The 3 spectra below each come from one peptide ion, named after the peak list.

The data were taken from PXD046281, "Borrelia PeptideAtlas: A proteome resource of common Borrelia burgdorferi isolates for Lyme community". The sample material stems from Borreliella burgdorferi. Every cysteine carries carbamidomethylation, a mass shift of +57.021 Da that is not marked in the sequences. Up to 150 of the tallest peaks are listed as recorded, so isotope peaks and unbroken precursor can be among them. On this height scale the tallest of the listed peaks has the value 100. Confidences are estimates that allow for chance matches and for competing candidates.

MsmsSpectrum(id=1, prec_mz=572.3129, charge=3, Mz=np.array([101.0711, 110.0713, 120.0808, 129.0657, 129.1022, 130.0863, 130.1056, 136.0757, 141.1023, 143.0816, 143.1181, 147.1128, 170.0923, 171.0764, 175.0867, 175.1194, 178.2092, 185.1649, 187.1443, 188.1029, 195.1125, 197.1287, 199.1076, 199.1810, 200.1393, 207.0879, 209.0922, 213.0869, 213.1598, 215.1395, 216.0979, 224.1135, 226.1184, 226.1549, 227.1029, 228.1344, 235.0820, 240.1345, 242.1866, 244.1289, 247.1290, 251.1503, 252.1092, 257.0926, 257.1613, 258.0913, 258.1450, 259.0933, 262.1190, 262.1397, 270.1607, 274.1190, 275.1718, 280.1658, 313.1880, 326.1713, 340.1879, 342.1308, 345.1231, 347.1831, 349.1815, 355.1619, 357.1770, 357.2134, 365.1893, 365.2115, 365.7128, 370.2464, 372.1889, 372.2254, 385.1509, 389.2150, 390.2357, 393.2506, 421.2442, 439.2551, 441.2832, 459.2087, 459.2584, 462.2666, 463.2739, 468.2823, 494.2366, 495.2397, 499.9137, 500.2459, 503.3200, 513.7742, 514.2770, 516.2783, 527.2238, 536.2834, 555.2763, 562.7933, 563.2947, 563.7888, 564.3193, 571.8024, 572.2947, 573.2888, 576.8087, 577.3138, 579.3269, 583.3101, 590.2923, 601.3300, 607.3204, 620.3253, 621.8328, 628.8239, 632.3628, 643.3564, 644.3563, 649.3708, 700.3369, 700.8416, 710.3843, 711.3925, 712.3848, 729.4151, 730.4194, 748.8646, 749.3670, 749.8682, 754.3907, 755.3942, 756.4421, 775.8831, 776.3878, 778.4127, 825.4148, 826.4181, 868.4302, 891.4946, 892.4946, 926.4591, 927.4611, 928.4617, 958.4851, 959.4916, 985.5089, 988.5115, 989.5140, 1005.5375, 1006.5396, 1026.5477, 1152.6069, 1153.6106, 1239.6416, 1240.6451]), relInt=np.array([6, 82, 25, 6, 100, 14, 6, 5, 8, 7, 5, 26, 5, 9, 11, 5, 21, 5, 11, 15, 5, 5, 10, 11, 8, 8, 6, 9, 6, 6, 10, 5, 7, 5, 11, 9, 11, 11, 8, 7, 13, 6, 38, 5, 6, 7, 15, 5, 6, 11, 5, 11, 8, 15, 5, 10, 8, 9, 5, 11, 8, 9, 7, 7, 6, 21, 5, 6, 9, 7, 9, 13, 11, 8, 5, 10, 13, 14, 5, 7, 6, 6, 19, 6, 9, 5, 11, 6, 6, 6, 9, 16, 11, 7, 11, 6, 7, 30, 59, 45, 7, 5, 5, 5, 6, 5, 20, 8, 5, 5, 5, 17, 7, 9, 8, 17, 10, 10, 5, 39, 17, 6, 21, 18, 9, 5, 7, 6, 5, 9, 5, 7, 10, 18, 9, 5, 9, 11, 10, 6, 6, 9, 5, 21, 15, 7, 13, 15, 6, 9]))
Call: KIQAW[+15.9949]INDPELKDK isolated at M+1
Conf.: almost certain
Bond coverage: 11 of 13
Neutral mass: 1713.917 Da (M+1 peak)
Order not fixed by the main ion series: K1-I2, N7-D8
What each peak is: 101.0711 [Q immonium], 129.1022 [y1-H2O], 130.0863 [y1-NH3], 130.1056 [y1-H2O isotope], 147.1128 [y1], 242.1866 [b2], 244.1289 [y2-H2O], 262.1397 [y2], 365.2115 [y6++], 365.7128 [y6++ isotope], 370.2464 [b3], 372.2254 [y3-H2O], 390.2357 [y3], 441.2832 [b4], 503.3200 [y4], 536.2834 [y9++], 632.3628 [y5], 643.3564 [b5], 644.3563 [b5 isotope], 712.3848 [y6-NH3], 729.4151 [y6], 730.4194 [y6 isotope], 756.4421 [b6], 958.4851 [y8], 959.4916 [y8 isotope], 985.5089 [b8]

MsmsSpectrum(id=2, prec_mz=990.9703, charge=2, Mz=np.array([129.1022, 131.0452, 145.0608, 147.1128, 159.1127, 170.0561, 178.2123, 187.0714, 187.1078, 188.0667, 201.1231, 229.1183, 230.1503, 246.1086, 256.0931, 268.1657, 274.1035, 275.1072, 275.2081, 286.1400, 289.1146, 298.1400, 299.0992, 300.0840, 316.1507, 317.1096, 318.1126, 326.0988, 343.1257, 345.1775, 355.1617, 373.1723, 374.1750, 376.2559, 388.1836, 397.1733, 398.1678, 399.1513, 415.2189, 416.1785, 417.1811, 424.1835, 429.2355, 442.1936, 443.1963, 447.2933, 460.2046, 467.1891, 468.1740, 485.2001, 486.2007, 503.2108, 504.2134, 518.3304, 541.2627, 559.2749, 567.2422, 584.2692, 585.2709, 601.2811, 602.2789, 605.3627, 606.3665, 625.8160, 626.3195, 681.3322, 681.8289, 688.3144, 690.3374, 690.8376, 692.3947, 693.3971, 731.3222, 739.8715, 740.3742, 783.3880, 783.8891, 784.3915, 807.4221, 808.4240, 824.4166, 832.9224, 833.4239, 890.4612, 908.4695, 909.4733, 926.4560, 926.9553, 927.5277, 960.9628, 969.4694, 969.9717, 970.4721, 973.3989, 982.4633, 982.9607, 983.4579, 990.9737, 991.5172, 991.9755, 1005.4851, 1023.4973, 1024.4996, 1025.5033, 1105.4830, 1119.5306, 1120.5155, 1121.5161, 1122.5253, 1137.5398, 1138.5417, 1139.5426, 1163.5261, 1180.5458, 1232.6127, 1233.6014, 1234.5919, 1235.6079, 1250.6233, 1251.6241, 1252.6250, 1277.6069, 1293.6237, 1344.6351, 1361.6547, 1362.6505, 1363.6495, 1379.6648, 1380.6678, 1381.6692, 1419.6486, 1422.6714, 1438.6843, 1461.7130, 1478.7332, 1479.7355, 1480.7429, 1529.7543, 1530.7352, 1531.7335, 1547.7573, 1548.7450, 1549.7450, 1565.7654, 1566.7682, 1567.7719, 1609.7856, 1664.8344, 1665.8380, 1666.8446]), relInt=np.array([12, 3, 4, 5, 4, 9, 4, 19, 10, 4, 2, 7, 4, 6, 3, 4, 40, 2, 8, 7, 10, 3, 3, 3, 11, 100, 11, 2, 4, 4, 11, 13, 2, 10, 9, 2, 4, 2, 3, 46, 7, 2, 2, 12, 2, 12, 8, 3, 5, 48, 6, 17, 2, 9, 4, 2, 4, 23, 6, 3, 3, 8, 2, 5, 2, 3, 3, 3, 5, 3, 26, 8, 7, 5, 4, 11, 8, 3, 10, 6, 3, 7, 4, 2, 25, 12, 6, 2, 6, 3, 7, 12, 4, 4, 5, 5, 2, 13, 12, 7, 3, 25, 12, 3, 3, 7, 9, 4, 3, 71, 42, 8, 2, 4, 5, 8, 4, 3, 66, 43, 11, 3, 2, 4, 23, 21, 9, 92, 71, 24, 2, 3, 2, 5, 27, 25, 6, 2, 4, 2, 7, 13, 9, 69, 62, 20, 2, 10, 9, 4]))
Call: [+42.0106]-SGEVSVELNDTDSSAATKK isolated at M+1
Conf.: highly likely
Bond coverage: 17 of 18
Neutral mass: 1979.926 Da (M+1 peak)
Order not fixed by the main ion series: S1-G2
What each peak is: 129.1022 [y1-H2O], 147.1128 [y1], 159.1127 [VS-CO internal], 187.0714 [b2], 187.1078 [VS internal], 201.1231 [EV-CO internal], 229.1183 [EV internal], 230.1503 [TK internal], 246.1086 [SSA internal], 275.2081 [y2], 286.1400 [GEV internal], 298.1400 [EVS-H2O internal], 316.1507 [EVS internal], 373.1723 [GEVS internal], 374.1750 [GEVS internal isotope], 376.2559 [y3], 397.1733 [b4-H2O], 415.2189 [EVSV internal], 429.2355 [SVEL internal], 447.2933 [y4], 518.3304 [y5], 601.2811 [b6], 602.2789 [b6 isotope], 605.3627 [y6], 606.3665 [y6 isotope], 625.8160 [y12++], 626.3195 [y12++ isotope], 681.3322 [y13-H2O++], 681.8289 [y13-H2O++ isotope], 690.3374 [y13++], 690.8376 [y13++ isotope], 692.3947 [y7], 693.3971 [y7 isotope], 739.8715 [y14++], 740.3742 [y14++ isotope], 783.3880 [y15++], 783.8891 [y15++ isotope], 784.3915 [y15++ 2nd isotope], 807.4221 [y8], 808.4240 [y8 isotope], 832.9224 [y16++], 833.4239 [y16++ isotope], 890.4612 [y9-H2O], 908.4695 [y9], 909.4733 [y9 isotope], 1005.4851 [y10-H2O], 1023.4973 [y10], 1024.4996 [y10 isotope], 1025.5033 [y10 2nd isotope], 1119.5306 [y11-H2O], 1120.5155 [y11-NH3], 1121.5161 [y11-NH3 isotope], 1122.5253 [y11-NH3 2nd isotope], 1137.5398 [y11], 1138.5417 [y11 isotope], 1139.5426 [y11 2nd isotope], 1232.6127 [y12-H2O], 1233.6014 [y12-NH3], 1234.5919 [y12-NH3 isotope], 1235.6079 [y12-NH3 2nd isotope], 1250.6233 [y12], 1251.6241 [y12 isotope], 1252.6250 [y12 2nd isotope], 1361.6547 [y13-H2O], 1362.6505 [y13-H2O isotope], 1363.6495 [y13-H2O 2nd isotope], 1379.6648 [y13], 1380.6678 [y13 isotope], 1381.6692 [y13 2nd isotope], 1461.7130 [y14-NH3], 1478.7332 [y14], 1479.7355 [y14 isotope], 1480.7429 [y14 2nd isotope], 1547.7573 [y15-H2O], 1548.7450 [y15-NH3], 1549.7450 [y15-NH3 isotope], 1565.7654 [y15], 1566.7682 [y15 isotope], 1567.7719 [y15 2nd isotope], 1664.8344 [y16], 1665.8380 [y16 isotope], 1666.8446 [y16 2nd isotope]

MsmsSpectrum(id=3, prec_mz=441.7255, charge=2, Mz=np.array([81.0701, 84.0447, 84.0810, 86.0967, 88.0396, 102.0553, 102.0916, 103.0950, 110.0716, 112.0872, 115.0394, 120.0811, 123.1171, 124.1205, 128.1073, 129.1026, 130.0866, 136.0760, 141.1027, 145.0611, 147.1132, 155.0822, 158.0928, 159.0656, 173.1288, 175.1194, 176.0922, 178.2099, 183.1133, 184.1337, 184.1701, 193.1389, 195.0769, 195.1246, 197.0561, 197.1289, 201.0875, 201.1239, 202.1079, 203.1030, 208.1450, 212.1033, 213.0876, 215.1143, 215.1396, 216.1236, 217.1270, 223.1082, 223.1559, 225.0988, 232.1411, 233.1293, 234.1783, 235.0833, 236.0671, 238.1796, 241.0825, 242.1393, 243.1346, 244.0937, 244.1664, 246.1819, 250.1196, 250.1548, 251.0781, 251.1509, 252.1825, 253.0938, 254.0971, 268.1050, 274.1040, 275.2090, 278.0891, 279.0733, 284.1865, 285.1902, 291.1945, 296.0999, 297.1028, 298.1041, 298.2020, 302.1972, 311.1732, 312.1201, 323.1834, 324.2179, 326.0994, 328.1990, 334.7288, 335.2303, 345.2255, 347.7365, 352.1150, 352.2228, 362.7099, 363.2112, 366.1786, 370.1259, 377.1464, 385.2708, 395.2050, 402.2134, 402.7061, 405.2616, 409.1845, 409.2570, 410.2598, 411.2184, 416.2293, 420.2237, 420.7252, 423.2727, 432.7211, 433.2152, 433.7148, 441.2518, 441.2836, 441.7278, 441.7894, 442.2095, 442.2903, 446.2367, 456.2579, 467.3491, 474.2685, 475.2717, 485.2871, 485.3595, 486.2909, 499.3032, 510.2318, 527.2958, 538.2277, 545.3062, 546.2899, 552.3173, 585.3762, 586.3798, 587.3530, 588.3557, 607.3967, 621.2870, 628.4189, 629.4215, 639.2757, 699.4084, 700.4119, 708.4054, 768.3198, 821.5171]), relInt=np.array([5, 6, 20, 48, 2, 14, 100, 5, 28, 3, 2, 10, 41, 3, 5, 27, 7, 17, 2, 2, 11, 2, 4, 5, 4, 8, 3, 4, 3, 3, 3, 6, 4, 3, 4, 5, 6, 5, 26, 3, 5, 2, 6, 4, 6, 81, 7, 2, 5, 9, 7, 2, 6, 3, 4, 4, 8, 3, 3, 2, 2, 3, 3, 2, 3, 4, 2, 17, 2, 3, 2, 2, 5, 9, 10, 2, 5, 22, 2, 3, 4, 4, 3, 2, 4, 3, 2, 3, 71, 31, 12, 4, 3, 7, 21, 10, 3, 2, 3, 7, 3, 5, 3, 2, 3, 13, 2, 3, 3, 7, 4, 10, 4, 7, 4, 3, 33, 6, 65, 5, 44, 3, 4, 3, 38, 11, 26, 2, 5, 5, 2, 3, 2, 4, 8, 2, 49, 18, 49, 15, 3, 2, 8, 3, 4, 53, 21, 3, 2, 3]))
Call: [+42.0106]-DHLELGR isolated at M+1
Conf.: highly likely
Bond coverage: 6 of 6
Neutral mass: 881.436 Da (M+1 peak)
Order not fixed by the main ion series: none
What each peak is: 84.0447 [E-H2O immonium], 86.0967 [L/I immonium], 88.0396 [D immonium], 102.0553 [E immonium], 110.0716 [H immonium], 112.0872 [R-NH3 immonium], 158.0928 [y1-NH3], 175.1194 [y1], 215.1143 [y2-NH3], 232.1411 [y2], 328.1990 [y3-NH3], 345.2255 [y3], 362.7099 [y6++], 363.2112 [y6++ isotope], 456.2579 [y4-H2O], 474.2685 [y4], 475.2717 [y4 isotope], 587.3530 [y5], 588.3557 [y5 isotope]